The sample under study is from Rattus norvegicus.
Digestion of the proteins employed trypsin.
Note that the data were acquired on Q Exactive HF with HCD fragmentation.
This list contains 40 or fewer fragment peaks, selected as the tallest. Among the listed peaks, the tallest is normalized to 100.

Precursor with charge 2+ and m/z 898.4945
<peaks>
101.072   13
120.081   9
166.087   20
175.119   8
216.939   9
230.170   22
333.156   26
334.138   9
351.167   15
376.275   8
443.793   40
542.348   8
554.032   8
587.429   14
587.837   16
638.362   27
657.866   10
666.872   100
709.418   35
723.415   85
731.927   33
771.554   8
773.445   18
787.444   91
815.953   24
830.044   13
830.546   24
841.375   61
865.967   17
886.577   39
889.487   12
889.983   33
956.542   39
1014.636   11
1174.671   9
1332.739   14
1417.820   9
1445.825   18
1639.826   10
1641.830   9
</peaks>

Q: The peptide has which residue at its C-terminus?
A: The residue is phenylalanine (F).

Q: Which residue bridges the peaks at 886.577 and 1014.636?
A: The separation is 128.059, consistent with glutamine (Q) at residue mass 128.059.

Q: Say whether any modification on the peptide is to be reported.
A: Yes: a TMT 6/10/11-plex tag on the N-terminus, a TMT 6/10/11-plex tag on K1 and carbamidomethylation on C6.

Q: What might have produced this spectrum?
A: {"[TMT6plex]-K[TMT6plex]LADQC[Carbamidomethyl]TGLQGF": "99%"}

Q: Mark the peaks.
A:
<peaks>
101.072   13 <imm(Q)>
120.081   9 <imm(F)>
166.087   20 <y1>
175.119   8 <?>
216.939   9 <?>
230.170   22 <intact tag>
333.156   26 <y3-H2O>
334.138   9 <y3-NH3>
351.167   15 <y3>
376.275   8 <?>
443.793   40 <?>
542.348   8 <?>
554.032   8 <?>
587.429   14 <b1>
587.837   16 <b6^2+>
638.362   27 <b7^2+>
657.866   10 <b8-H2O^2+>
666.872   100 <b8^2+>
709.418   35 <?>
723.415   85 <b9^2+>
731.927   33 <?>
771.554   8 <b3>
773.445   18 <?>
787.444   91 <b10^2+>
815.953   24 <b11^2+>
830.044   13 <?>
830.546   24 <?>
841.375   61 <?>
865.967   17 <?>
886.577   39 <b4>
889.487   12 <precursor-H2O^2+>
889.983   33 <precursor-NH3^2+>
956.542   39 <?>
1014.636   11 <b5>
1174.671   9 <b6>
1332.739   14 <b8>
1417.820   9 <a9>
1445.825   18 <b9>
1639.826   10 <?>
1641.830   9 <?>
</peaks>

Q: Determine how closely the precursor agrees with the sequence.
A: The calculated m/z is 898.4925, so the error is +2.3 ppm.

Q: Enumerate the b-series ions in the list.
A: b1, b3, b4, b5, b6, b7, b8, b9, b10 and b11.

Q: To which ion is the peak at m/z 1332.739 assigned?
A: m/z 1332.739 represents b8, namely the first 8 residues (KLADQCTG), charge 1+.